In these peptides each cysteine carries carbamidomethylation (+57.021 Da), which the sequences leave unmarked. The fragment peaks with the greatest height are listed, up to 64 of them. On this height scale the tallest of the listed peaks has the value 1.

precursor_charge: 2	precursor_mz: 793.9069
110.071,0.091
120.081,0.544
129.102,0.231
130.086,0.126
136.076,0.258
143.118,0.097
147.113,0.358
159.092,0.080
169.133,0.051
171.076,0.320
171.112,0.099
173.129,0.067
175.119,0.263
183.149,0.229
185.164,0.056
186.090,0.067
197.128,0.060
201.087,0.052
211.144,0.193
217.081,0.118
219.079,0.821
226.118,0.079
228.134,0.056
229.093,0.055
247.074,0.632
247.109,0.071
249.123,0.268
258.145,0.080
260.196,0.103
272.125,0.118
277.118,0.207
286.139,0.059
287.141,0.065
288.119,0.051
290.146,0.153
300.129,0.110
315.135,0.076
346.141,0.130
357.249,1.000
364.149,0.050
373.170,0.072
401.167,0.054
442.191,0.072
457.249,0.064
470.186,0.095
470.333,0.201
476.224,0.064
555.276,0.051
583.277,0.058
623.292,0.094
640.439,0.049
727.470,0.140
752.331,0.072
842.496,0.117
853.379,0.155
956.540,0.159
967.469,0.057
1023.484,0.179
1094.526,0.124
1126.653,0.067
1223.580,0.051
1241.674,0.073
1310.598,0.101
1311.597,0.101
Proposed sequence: DMVDGLNN(+0.98)SGIIPIK
Conf.: 95%
Alternative assignments: none
Modified residues: deamidation on N8 | Calculated mass: 1585.8022 Da | Bond coverage: 11 of 14 | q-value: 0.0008 | Neutral mass: 1585.799 Da
Labelled peaks: 147.113 (y1) | 260.196 (y2) | 357.249 (y3) | 470.333 (y4) | 640.439 (y6) | 727.470 (y7) | 842.496 (y8) | 956.540 (y9) | 1126.653 (y11) | 1241.674 (y12) | 247.074 (b2) | 346.141 (b3) | 129.102 (y1-H2O) | 130.086 (y1-NH3) | 1310.598 (b13-NH3) | 219.079 (a2) | 143.118 (int GL-CO) | 171.112 (int GL) | 183.149 (int IP-CO) | 211.144 (int IP) | 228.134 (int LN) | 258.145 (int SGI) | 272.125 (int VDG) | 286.139 (int DGL) | 373.170 (int N(+0.98)SGI) | 1311.597 (b13-NH3 isotope)

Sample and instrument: Sample conditions: organism: human gut metagenome; material: feces. The digestion used trypsin. Recorded on Q Exactive HF.